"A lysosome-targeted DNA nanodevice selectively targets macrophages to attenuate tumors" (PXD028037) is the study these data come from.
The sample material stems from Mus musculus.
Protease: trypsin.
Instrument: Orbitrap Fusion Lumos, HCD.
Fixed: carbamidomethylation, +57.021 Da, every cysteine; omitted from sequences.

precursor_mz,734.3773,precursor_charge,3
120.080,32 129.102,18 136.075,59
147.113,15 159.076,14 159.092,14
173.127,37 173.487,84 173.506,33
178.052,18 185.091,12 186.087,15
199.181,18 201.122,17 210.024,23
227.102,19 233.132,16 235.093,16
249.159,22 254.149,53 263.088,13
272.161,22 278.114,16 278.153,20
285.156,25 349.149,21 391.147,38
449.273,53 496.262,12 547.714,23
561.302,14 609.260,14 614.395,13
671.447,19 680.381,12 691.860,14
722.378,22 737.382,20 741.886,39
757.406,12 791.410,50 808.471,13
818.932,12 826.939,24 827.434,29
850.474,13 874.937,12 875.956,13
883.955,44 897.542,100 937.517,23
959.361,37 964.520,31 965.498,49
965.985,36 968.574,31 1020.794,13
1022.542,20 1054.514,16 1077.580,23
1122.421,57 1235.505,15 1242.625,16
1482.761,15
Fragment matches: y(1) (147.113); y(2) (278.153); y(4) (496.262); y(6) (680.381); y(7) (808.471); y(8) (937.517); y(13) (1482.761); y(13)²⁺ (741.886); y(14)²⁺ (791.410); y(15)²⁺ (826.939); y(16)²⁺ (883.955); y(17)²⁺ (965.498); b(2) (159.076); b(3) (272.161); y(1)-H2O (129.102); y(16)-H2O²⁺ (874.937); b(3)-H2O (254.149); internal-NAV (285.156); internal-YNA (349.149); F immonium (120.080); Y immonium (136.075); y(15)²⁺ iso1 (827.434)
Match: ASLYNAVTTEDVEKLAAFMK (confidence 0.99)
Modifications: none | Elemental formula: C98H157N23O32S | Calculated monoisotopic mass: 2200.1086 Da | Protein: Phosphoserine aminotransferase (Psat1, Q99K85) | Taxon: Mus musculus | Precursor neutral mass: 2200.110 Da | Stretches of unproven order: A1-S2, T8-V12, L15-A16, A17-F18